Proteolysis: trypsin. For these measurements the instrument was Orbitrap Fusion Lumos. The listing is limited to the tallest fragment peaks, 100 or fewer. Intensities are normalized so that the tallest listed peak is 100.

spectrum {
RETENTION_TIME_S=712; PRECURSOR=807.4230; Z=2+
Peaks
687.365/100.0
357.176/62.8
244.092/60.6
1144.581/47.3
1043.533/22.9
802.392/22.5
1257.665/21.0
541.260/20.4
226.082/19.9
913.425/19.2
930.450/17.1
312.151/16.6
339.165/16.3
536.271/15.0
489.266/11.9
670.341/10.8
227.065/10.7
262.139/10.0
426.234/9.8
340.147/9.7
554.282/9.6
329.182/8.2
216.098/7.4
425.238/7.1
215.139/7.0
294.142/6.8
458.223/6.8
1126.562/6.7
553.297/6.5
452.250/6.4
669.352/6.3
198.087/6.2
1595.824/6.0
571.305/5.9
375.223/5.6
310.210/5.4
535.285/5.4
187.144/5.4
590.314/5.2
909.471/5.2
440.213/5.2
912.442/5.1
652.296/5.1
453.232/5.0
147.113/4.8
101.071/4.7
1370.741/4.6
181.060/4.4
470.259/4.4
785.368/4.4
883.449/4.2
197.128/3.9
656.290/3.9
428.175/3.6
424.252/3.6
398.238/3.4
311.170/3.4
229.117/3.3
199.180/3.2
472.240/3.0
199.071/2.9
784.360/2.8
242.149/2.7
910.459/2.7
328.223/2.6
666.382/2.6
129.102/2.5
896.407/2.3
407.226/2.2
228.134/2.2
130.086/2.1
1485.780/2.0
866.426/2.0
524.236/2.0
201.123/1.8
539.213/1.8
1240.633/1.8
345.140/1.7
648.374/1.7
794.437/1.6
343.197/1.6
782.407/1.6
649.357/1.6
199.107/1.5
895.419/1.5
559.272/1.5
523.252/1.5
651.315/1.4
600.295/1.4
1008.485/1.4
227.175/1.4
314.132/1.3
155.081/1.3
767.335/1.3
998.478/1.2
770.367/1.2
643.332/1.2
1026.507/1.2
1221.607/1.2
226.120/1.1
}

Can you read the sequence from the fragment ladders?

The neutral mass of the precursor (m/z 807.4230, 2+) is 1612.831 Da.

y ladder, read from the C-terminal end, beginning with water plus a proton (19.018):
y1 147.113: +128.095 = K
y2 262.139: +115.026 = D
y3 375.223: +113.084 = L/I
y4 489.266: +114.043 = N
y5 590.314: +101.048 = T
y6 687.365: +97.051 = P
y7 802.392: +115.027 = D
y8 930.450: +128.058 = Q
y9 1043.533: +113.083 = L/I
y10 1144.581: +101.048 = T
y11 1257.665: +113.084 = L/I
y12 1370.741: +113.076 = L/I
y13 1485.780: +115.039 = D
Remainder from the last y ion to MH+: 128.06 = Q

b fragments, read from the N-terminus, starting with one proton (1.007):
b2 244.092: +243.085 = a gap, perhaps D + Q, or E + N, or G + W
b3 357.176: +113.084 = L/I
b4 470.259: +113.083 = L/I
b5 571.305: +101.046 = T

The peptide comes out as QDIITLQDPTNLDK, calculated mass 1612.831 Da. The ladders do not distinguish L from I.

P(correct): 99%
Explained peaks: {"a1": 101.071, "y1-H2O": 129.102, "y1-NH3": 130.086, "y1": 147.113, "internal IT-CO": 187.144, "internal IT-H2O": 197.128, "internal PT": 199.107, "internal II-CO": 199.180, "internal DI-CO": 201.123, "internal IT": 215.139, "a2": 216.098, "b2-H2O": 226.082, "b2-NH3": 227.065, "internal II": 227.175, "internal NL": 228.134, "internal DI": 229.117, "internal LQ": 242.149, "b2": 244.092, "y2": 262.139, "internal IIT-H2O": 310.210, "internal DPT": 314.132, "internal IIT": 328.223, "a3": 329.182, "b3-H2O": 339.165, "b3-NH3": 340.147, "internal TLQ": 343.197, "b3": 357.176, "y3": 375.223, "internal PTNL": 426.234, "internal DPTN": 428.175, "b4-H2O": 452.250, "b4-NH3": 453.232, "internal TLQD": 458.223, "b4": 470.259, "y4-NH3": 472.240, "y4": 489.266, "internal PTNLD": 541.260, "b5-H2O": 553.297, "b5-NH3": 554.282, "b5": 571.305, "y5": 590.314, "b6-H2O": 666.382, "y6-H2O": 669.352, "y6-NH3": 670.341, "y6": 687.365, "y7-NH3": 785.368, "b7-H2O": 794.437, "y7": 802.392, "b8-H2O": 909.471, "y8-H2O": 912.442, "y8-NH3": 913.425, "y8": 930.450, "y9-NH3": 1026.507, "y9": 1043.533, "y10-H2O": 1126.562, "y10": 1144.581, "b11-H2O": 1221.607, "y11-NH3": 1240.633, "y11": 1257.665, "y12": 1370.741, "y13": 1485.780}